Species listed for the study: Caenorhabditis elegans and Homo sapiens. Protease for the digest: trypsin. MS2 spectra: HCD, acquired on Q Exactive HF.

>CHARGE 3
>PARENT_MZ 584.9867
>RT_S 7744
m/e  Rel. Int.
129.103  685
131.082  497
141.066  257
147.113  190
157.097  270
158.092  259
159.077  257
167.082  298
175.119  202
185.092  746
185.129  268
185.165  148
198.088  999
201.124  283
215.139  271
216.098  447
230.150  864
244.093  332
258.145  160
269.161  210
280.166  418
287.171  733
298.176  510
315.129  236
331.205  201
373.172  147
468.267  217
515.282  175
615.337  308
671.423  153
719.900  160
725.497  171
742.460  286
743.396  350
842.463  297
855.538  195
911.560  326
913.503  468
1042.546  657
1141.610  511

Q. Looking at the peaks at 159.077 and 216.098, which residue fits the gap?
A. Subtraction gives 57.021, which matches the residue mass of glycine (G) (57.021).

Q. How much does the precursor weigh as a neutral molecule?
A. 1751.938 Da, which is the difference m/z − 1.00728 multiplied by 3.

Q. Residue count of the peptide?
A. 17 residues in total.

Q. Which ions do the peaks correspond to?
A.
m/z 198.088: b3-H2O
m/z 185.092: int(PS)
m/z 129.103: int(GV-CO)
m/z 1042.546: y9
m/z 1141.610: y10
m/z 298.176: int(PSI)
m/z 131.082: a2
m/z 913.503: y8
m/z 216.098: b3
m/z 280.166: int(PSI-H2O)
m/z 743.396: y6
m/z 615.337: y5
m/z 167.082: int(PS-H2O)
m/z 842.463: y7
m/z 201.124: int(SI)
m/z 157.097: int(GV)
m/z 158.092: y1-NH3
m/z 141.066: b2-H2O
m/z 159.077: b2
m/z 468.267: y4
m/z 175.119: y1
m/z 719.900: y13++

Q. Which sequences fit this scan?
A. ASGVPSIVEAVQFHGVR
Match confidence: high
Next best: none in contention